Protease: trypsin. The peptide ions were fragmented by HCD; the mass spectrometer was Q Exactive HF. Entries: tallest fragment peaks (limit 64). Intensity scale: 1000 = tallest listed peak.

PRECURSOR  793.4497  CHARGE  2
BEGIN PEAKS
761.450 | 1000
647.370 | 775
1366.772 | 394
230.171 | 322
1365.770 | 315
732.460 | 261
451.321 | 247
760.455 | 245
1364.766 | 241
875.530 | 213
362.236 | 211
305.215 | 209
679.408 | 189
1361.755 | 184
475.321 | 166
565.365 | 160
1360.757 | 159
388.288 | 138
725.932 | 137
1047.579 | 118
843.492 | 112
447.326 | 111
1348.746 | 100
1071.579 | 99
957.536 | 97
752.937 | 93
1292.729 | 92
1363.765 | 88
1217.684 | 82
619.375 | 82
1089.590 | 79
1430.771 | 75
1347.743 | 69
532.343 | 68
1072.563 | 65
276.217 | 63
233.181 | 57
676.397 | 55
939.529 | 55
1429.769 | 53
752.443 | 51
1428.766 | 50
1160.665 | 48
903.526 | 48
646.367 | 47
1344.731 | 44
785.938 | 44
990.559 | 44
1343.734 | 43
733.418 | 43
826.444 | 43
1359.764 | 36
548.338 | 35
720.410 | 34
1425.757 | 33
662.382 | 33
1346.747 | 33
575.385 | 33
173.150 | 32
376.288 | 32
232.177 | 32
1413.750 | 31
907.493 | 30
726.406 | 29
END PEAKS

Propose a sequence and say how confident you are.
1. [TMTpro]-GLGDIM[Oxidation]NNK[TMTpro] [secure]

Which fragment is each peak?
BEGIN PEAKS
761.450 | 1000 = prec-CH4SO++
647.370 | 775 = b4
1366.772 | 394 = unknown
230.171 | 322 = unknown
1365.770 | 315 = unknown
732.460 | 261 = a5
451.321 | 247 = y1
760.455 | 245 = b5
1364.766 | 241 = unknown
875.530 | 213 = y5-CH4SO
362.236 | 211 = b1
305.215 | 209 = tag ion
679.408 | 189 = y3
1361.755 | 184 = unknown
475.321 | 166 = b2
565.365 | 160 = y2
1360.757 | 159 = unknown
388.288 | 138 = unknown
725.932 | 137 = unknown
1047.579 | 118 = y7-CH4SO
843.492 | 112 = b6-CH4SO
447.326 | 111 = a2
1348.746 | 100 = unknown
1071.579 | 99 = b8-CH4SO
957.536 | 97 = b7-CH4SO
752.937 | 93 = unknown
1292.729 | 92 = unknown
1363.765 | 88 = unknown
1217.684 | 82 = unknown
619.375 | 82 = a4
1089.590 | 79 = unknown
1430.771 | 75 = unknown
1347.743 | 69 = unknown
532.343 | 68 = b3
1072.563 | 65 = unknown
276.217 | 63 = unknown
233.181 | 57 = unknown
676.397 | 55 = unknown
939.529 | 55 = y5
1429.769 | 53 = unknown
752.443 | 51 = unknown
1428.766 | 50 = unknown
1160.665 | 48 = y8-CH4SO
903.526 | 48 = unknown
646.367 | 47 = unknown
1344.731 | 44 = unknown
785.938 | 44 = unknown
990.559 | 44 = y6-CH4SO
1343.734 | 43 = unknown
733.418 | 43 = unknown
826.444 | 43 = y4
1359.764 | 36 = unknown
548.338 | 35 = y2-NH3
720.410 | 34 = unknown
1425.757 | 33 = unknown
662.382 | 33 = y3-NH3
1346.747 | 33 = unknown
575.385 | 33 = unknown
173.150 | 32 = unknown
376.288 | 32 = unknown
232.177 | 32 = unknown
1413.750 | 31 = unknown
907.493 | 30 = b6
726.406 | 29 = unknown
END PEAKS